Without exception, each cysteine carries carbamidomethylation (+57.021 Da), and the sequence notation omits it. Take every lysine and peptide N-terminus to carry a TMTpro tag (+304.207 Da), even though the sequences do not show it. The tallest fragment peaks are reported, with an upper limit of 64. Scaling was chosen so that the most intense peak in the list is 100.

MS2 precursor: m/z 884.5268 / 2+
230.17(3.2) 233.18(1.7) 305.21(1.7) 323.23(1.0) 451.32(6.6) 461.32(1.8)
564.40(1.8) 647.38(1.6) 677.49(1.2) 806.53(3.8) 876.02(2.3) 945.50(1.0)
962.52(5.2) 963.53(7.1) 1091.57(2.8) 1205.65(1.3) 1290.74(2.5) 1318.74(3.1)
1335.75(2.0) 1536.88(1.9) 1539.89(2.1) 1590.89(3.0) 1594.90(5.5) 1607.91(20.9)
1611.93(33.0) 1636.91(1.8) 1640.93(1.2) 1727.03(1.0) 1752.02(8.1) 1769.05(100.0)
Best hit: RGELSDELLK
How sure: probable, 90%
Other possibilities: none
Elemental formula: C65[13C]14H136N16[15N]4O24; Cleavages seen: 6 of 9; Protein: Microtubule-associated protein (MAP4, A0A9F5IVT9); Order not fixed by the main ion series: G2-E3, L4-D6
Ions assigned: whole tag = 305.21 | y_1 = 451.32 | b_1 = 461.32 | y_2 = 564.40 | b_3 = 647.38 | y_3 = 677.49 | y_4 = 806.53 | b_6-17 = 945.50 | b_6 = 962.52 | b_7 = 1091.57

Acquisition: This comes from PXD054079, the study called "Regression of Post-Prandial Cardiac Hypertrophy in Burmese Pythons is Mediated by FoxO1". The sample was prepared from Python bivittatus. Conditions of this sample: material: heart ventricle tissue; mixed: pooled feeding timepoints (TMT multiplex). The peptides come from proteins digested with trypsin. Acquired on Q Exactive HF-X. Fragment m/z values are singly charged equivalents where a charge could be assigned, and as recorded otherwise.